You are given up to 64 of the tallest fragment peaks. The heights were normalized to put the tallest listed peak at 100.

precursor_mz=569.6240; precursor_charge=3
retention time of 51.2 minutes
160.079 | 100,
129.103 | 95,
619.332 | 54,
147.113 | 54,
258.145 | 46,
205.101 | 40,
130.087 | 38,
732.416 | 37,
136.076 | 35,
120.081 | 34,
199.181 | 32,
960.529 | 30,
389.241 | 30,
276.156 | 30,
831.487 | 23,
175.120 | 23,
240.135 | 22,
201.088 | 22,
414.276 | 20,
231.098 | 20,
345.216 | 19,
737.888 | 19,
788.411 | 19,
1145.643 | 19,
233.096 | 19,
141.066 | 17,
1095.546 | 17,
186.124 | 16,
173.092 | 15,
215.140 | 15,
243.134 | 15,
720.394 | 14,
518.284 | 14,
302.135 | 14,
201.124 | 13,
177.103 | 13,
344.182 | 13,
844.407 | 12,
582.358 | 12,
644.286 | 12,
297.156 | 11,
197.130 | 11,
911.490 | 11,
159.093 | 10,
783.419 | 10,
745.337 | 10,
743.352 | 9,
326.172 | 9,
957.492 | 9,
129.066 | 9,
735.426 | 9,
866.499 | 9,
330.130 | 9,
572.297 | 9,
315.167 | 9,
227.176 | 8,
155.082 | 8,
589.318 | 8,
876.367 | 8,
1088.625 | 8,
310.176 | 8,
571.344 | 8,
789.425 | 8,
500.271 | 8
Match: MTGE[Methyl]EGKEVITEIEK
ID confidence: toss-up, 45%
Also possible: MTGEE[Methyl]GKEVITEIEK [toss-up, 45%]
Protein's organism: Homo sapiens
Observed mass: 1705.850 Da
Peak assignments for the leading candidate: 129.103 -> y1-H2O; 130.087 -> y1-NH3; 147.113 -> y1; 205.101 -> a2; 233.096 -> b2; 258.145 -> y2-H2O; 276.156 -> y2; 297.156 -> int(EGK-H2O); 302.135 -> int(TGE[Methyl]); 315.167 -> int(EGK); 326.172 -> int(ITE-H2O); 330.130 -> int(GE[Methyl]E); 344.182 -> int(ITE); 389.241 -> y3; 500.271 -> y4-H2O; 518.284 -> y4; 619.332 -> y5; 732.416 -> y6; 737.888 -> y13 2+; 788.411 -> y14 2+; 831.487 -> y7; 960.529 -> y8; 1088.625 -> y9; 1145.643 -> y10

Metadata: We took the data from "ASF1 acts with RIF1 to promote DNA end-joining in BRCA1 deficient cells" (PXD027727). The origin of the sample is Homo sapiens. Sample details: strain: HEK293T; material: cells; genotype: SFB tag knock-in at endogenous RIF1 N-terminus; treatment: bait: SFB-RIF1; extract: soluble fraction, tandem affinity purification. Enzymatic digestion was performed using trypsin. Tandem mass spectra were obtained on Q Exactive HF by means of HCD fragmentation.